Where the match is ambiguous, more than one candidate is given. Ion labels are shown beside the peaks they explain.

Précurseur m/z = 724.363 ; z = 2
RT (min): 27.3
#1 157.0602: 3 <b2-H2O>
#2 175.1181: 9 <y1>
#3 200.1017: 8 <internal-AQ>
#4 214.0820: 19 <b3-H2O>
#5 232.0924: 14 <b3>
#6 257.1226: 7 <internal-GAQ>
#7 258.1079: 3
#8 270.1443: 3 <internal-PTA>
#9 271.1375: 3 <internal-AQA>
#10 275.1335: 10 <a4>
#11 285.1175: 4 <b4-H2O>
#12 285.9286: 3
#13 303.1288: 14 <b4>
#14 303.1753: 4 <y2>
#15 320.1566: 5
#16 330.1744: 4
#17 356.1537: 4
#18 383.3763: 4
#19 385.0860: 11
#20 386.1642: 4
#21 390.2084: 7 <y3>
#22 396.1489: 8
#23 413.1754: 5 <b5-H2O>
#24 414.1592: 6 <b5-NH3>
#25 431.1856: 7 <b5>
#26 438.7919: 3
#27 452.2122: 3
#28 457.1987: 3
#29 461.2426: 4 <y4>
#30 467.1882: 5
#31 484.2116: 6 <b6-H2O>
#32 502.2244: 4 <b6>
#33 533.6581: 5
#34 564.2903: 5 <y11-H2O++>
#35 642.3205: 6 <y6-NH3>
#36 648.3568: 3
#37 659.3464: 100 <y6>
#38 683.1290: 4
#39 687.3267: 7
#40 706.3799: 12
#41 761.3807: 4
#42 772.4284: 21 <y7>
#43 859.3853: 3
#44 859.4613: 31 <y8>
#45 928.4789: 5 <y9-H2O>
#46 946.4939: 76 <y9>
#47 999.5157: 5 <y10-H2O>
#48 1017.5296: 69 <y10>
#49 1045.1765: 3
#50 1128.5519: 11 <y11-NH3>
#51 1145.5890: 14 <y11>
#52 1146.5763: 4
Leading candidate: SSGAQASSLPTASQR, 0.99
Modifications: none | Calculated mass: 1446.7063 Da | Share of listed intensity explained: 82% | Bond coverage: 11 of 14 | Protein match: Protein phosphatase 1D (Ppm1d, Q9QZ67) | Protein positions: 551-565 | Observed mass: 1446.711 Da | Order not fixed by the main ion series: S1-G3, P10-T11

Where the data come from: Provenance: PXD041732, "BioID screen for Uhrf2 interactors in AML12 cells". The sample was prepared from Mus musculus. The study asks which proteins interact with the ubiquitin ligase Uhrf2 in hepatocytes, since Uhrf2 regulates liver regeneration. AML12 cells with doxycycline-inducible Uhrf2-BioID were biotin-labelled, some also treated with the proteasome inhibitor MG-132, and biotinylated proteins were pulled down with streptavidin for mass spectrometry. The sample: strain: AML12; material: hepatocyte cell line cells; genotype: doxycycline-inducible Uhrf2-BioID; treatment: doxycycline + MG-132; dose: doxycycline 10 ug/ml, MG-132 5 uM; medium: DMEM, 10% FBS, 1% penicillin/streptomycin, 50 uM biotin; extract: streptavidin pull-down of biotinylated proteins. Proteolysis: trypsin. Mass spectrometer used: Q Exactive HF.